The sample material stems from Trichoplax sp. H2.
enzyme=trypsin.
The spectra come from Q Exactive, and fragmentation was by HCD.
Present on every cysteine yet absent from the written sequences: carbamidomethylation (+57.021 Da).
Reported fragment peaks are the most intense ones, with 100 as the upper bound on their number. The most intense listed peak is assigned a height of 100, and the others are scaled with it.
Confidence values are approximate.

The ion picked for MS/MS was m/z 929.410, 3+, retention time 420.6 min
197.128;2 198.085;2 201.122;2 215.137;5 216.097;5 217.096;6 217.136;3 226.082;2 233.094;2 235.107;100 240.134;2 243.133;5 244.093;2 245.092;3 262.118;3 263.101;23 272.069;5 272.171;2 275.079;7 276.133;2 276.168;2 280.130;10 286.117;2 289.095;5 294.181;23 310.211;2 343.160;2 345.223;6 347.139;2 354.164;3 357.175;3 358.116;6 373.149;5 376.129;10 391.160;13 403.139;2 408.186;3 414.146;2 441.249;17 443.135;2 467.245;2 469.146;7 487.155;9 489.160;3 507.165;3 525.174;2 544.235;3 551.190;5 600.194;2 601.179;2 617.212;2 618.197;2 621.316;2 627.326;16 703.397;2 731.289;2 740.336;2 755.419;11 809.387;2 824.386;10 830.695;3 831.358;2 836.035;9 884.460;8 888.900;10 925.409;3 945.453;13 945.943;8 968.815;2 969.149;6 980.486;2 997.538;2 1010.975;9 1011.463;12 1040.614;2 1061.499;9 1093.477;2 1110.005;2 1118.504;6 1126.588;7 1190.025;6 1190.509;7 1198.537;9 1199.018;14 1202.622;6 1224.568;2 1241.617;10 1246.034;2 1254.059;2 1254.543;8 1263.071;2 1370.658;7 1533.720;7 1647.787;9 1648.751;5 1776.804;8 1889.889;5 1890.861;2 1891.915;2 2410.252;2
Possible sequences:
- DFQCNTMLENYEDEIEKWFFK - 0.99
Mods: only the fixed ones
Chemical formula: C126H176N28O40S2
Share of listed intensity explained: 66%
Cleavages seen: 18 of 20
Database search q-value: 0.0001
From protein: EGF-like domain-containing protein (TRIADDRAFT_61862, B3SC70)
Location: 101-121
Neutral mass: 2785.208 Da
Stretches of unproven order: D1-F2, F20-K21
Peak assignments:
- 198.085: int NT-H2O
- 215.137: int LE-CO
- 216.097: int NT
- 226.082: int EN-H2O
- 233.094: int TM
- 235.107: a2
- 243.133: int LE
- 244.093: int EN
- 245.092: b2-H2O
- 263.101: b2
- 275.079: int CN
- 276.133: int FQ
- 276.168: y2-H2O
- 289.095: int QC
- 294.181: y2
- 347.139: int NTM
- 357.175: int LEN
- 358.116: int CNT-H2O
- 373.149: b3-H2O
- 376.129: int CNT
- 391.160: b3
- 403.139: int QCN
- 441.249: y3
- 507.165: int CNTM
- 551.190: b4
- 621.316: y9++
- 627.326: y4
- 755.419: y5
- 824.386: y12++
- 884.460: y6
- 888.900: y13++
- 945.453: y14++
- 997.538: y7
- 1010.975: y15++
- 1061.499: y16++
- 1110.005: y17-NH3++
- 1118.504: y17++
- 1126.588: y8
- 1190.025: y18-NH3++
- 1198.537: y18++
- 1241.617: y9
- 1370.658: y10
- 1533.720: y11
- 1776.804: y13
- 1889.889: y14